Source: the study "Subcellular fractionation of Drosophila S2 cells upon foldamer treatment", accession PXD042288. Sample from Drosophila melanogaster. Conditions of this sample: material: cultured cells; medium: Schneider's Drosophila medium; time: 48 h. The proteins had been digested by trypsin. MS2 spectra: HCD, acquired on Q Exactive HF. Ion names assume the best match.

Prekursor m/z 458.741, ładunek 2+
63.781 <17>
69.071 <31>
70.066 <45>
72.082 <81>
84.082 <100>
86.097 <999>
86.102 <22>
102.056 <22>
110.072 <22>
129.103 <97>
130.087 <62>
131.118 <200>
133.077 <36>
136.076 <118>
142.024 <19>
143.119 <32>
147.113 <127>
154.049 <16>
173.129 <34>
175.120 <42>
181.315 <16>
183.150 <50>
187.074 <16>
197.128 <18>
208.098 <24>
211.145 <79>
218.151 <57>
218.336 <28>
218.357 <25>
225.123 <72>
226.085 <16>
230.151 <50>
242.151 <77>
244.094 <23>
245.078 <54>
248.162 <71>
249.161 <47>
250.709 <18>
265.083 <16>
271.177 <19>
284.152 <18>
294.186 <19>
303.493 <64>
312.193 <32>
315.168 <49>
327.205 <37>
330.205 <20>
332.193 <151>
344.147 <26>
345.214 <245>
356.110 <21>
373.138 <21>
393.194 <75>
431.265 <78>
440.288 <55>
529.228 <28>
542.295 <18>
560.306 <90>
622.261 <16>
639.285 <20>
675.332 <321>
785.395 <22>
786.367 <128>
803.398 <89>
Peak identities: 147.113 [y1 +K], 218.151 [y2 +A], 332.193 [y3 +N], 431.265 [y4 +V], 560.306 [y5 +E], 675.332 [y6 +D], 803.398 [y7 +Q], 242.151 [b2 +IQ], 129.103 [y1-18], 130.087 [y1-17], 315.168 [y3-17], 542.295 [y5-18], 786.367 [y7-17], 393.194 [y7-18(2+)], 225.123 [b2-17], 244.094 [int QD], 245.078 [int DE], 344.147 [int DEV], 373.138 [int QDE], 72.082 [Imm-V], 84.082 [Imm-K-17], 86.097 [Imm-L/I], 102.056 [Imm-E]
Best candidate: IQDEVNAK
How sure: confident
Modified residues: none
Elemental formula: C38H65N11O15
Bond coverage: 7 of 7
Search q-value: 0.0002